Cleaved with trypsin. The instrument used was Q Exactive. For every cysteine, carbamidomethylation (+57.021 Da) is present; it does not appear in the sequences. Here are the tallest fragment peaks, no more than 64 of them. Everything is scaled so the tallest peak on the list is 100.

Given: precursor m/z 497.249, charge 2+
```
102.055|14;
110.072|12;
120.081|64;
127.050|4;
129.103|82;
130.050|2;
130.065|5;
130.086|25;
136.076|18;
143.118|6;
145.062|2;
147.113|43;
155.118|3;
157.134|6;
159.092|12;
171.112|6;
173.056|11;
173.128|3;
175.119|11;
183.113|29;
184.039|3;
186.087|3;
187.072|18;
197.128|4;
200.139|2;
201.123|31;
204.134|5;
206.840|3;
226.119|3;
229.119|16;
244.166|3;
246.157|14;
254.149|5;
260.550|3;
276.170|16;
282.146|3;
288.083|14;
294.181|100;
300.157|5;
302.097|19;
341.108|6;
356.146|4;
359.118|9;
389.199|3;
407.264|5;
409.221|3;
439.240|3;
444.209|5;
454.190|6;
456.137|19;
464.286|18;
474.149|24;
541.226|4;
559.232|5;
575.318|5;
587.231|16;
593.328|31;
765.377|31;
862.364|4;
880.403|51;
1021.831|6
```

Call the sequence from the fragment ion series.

Precursor record: m/z 497.249 | charge 2+ | neutral mass 992.483 Da.

y series | from C-terminus | start H2O + H+ (19.018):
y1 147.113: +128.095 = K
y2 294.181: +147.068 = F
y3 407.264: +113.083 = L/I
y4 464.286: +57.022 = G
y5 593.328: +129.042 = E
y7 765.377: +172.049 = a mass that would fit D + G
y8 880.403: +115.026 = D
Last y ion to MH+: 113.09 = L/I

Reading from the N-terminal end, the b series starts at a proton (1.007):
b2 229.119: +228.112 = a mass that would fit D + L/I, or E + V, or M + P
b ion 587.231: +358.112 = a gap (residues unknown)
MH+ less water exceeds the last b ion by 388.25, corresponding to a gap (residues unknown)

What the steps support is LD[172.049 Da]EGLFK; they leave the rest open. Leu and Ile weigh the same, so both are written L.

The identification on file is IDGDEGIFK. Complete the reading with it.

The gap of 172.049 is GD, calculated 172.048.
Whole peptide: calculated 992.481 Da, measured 992.483.

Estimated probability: 0.99
Peaks accounted for: y1 = 147.11, y2 = 294.18, y3 = 407.26, y4 = 464.29, y5 = 593.33, y7 = 765.38, y8 = 880.40, b2 = 229.12, b6 = 587.23, y1-H2O = 129.10, y1-NH3 = 130.09, y2-H2O = 276.17, y5-H2O = 575.32, a2 = 201.12, a6 = 559.23, internal GI-CO = 143.12, internal DG-CO = 145.06, internal GI = 171.11, internal DG = 173.06, internal EG = 187.07, internal EGI-H2O = 282.15, internal DGD = 288.08, internal EGI = 300.16, internal GDE = 302.10, internal GDEG = 359.12, E immonium = 102.06, F immonium = 120.08